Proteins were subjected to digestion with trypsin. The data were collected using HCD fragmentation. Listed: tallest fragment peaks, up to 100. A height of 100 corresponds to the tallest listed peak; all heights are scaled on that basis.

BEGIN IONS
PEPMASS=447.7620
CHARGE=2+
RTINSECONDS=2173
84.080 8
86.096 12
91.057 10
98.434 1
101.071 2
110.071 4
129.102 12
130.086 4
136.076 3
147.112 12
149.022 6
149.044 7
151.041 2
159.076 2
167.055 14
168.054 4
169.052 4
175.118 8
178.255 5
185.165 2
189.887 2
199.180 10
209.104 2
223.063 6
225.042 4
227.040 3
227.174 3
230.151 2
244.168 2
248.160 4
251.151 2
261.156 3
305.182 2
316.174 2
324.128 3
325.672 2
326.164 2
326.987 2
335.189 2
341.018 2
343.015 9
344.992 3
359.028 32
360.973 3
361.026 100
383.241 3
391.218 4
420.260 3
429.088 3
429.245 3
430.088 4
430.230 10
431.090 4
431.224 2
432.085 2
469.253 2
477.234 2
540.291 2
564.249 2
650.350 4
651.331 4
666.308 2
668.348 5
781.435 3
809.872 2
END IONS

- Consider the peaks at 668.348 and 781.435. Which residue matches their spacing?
  Gap of 113.087 observed, consistent with residue mass 113.084 for leucine or isoleucine (L/I).

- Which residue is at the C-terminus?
  K, lysine.

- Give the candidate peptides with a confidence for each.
  LLQAHANK
Chance of being right: 99%

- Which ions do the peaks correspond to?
  147.112 y1 | 261.156 y2 | 469.253 y4 | 540.291 y5 | 668.348 y6 | 781.435 y7 | 391.218 y7 2+ | 227.174 b2 | 129.102 y1-H2O | 130.086 y1-NH3 | 651.331 y6-NH3 | 326.164 y6-NH3 2+ | 199.180 a2 | 84.080 imm(K-NH3) | 86.096 imm(L/I) | 101.071 imm(Q) | 110.071 imm(H)

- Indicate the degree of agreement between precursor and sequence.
  The m/z calculates to 447.7614, so the error is +1.3 ppm.

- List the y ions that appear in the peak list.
  y1, y2, y4, y5, y6 and y7.

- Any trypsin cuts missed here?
  Count: 0.

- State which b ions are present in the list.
  b2.